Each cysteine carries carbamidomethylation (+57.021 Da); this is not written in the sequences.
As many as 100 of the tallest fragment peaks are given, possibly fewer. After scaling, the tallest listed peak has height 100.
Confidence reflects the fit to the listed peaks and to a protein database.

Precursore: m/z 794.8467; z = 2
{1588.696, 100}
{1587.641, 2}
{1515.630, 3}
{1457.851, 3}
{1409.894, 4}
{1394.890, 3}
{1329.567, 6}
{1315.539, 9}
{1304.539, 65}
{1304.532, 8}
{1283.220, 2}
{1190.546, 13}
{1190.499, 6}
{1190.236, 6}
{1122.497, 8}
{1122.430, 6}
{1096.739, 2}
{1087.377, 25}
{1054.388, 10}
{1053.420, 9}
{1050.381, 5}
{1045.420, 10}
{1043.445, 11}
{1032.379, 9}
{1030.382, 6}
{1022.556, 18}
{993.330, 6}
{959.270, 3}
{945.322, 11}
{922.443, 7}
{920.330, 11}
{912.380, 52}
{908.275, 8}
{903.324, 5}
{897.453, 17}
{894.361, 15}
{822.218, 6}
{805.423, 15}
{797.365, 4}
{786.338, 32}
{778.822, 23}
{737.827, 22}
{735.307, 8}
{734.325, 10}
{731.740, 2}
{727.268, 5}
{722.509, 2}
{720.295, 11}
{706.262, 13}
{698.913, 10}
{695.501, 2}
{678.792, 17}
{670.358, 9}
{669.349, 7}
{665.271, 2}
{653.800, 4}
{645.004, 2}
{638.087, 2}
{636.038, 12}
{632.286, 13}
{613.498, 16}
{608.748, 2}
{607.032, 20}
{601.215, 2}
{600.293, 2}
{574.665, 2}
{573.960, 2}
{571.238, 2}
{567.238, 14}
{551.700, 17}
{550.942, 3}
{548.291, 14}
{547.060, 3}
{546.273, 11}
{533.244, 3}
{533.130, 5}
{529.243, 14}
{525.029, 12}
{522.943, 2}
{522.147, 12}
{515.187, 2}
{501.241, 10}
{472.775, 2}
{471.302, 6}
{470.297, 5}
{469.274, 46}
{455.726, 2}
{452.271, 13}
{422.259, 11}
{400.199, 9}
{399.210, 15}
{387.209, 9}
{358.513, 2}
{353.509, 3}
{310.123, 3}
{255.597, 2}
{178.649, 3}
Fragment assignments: y_5 = 469.274, y_7 = 669.349, y_8 = 912.380, y_9 = 1043.445, y_10 = 1190.499, y_11 = 1304.539, y_13^2+ = 737.827, b_5 = 546.273, b_7 = 920.330, y_8-H2O = 894.361, b_5-NH3 = 529.243, b_7-NH3 = 903.324, parent-NH3^2+ = 786.338, parent = 1588.696, int(FMY[+79.9663]) = 522.147
Candidate: NGLNFMY[+79.9663]EAPPGAK (very high, 99%)
Cleavages seen: 7 of 13 | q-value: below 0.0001 | Species: Homo sapiens | Stretches of unproven order: G2-L3, E8-A9, P10-K14

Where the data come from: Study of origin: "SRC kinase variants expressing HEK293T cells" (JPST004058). Sample from Homo sapiens. The sample: strain: HEK293T; material: cell lysate; extract: TiO2 phosphopeptide enrichment. Proteins were cut into peptides with trypsin.